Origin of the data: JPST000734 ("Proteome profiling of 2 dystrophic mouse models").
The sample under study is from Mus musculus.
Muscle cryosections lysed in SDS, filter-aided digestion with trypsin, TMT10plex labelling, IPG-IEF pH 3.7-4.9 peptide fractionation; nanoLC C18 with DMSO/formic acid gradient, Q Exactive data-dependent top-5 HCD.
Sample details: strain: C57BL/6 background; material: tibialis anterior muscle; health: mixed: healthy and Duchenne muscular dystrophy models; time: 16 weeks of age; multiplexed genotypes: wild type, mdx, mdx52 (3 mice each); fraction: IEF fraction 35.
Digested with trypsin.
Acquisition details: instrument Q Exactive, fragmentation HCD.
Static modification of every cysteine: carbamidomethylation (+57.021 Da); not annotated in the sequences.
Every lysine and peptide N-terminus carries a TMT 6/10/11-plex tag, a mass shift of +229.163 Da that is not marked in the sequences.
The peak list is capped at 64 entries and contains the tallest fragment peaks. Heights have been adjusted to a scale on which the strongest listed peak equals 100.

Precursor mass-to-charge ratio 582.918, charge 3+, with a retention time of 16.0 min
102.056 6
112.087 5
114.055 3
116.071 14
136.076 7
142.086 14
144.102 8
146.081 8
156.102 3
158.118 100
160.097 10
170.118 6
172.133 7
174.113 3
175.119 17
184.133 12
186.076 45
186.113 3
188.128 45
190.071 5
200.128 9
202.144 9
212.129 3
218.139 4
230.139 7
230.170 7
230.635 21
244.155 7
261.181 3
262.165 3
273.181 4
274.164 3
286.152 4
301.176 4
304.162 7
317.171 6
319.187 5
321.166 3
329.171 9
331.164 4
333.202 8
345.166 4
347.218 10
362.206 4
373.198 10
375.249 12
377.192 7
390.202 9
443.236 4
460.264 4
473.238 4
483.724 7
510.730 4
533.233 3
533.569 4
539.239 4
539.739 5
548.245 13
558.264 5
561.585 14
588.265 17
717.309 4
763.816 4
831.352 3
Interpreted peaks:
230.635,y3 2+
588.265,b3-CH4SO
175.119,y1
561.585,precursor-CH4SO 3+
548.245,y8 2+
390.202,b1
136.076,Y immonium
304.162,y2
230.170,intact tag
483.724,y7 2+
102.056,E immonium
558.264,y4-NH3
112.087,R-NH3 immonium
539.739,y8-H2O 2+ isotope
443.236,y3-NH3
460.264,y3
473.238,b2-CH4SO
717.309,b4-CH4SO
362.206,a1
286.152,y2-H2O
539.239,y8-H2O 2+
831.352,b5-CH4SO
Hits:
* CM(+15.99)DENNYDRER | 0.99
Formula: C65[13C]4H108N21[15N]O27S2
Calculated mass: 1745.7300 Da
Intensity explained: 28%
Bonds covered: 6 of 10
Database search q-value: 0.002
Protein match: Coiled-coil-helix-coiled-coil-helix domain-containing protein 7 (Chchd7, Q8K2Q5)
Species: Mus musculus
Order not fixed by the main ion series: M2-D3, N5-D8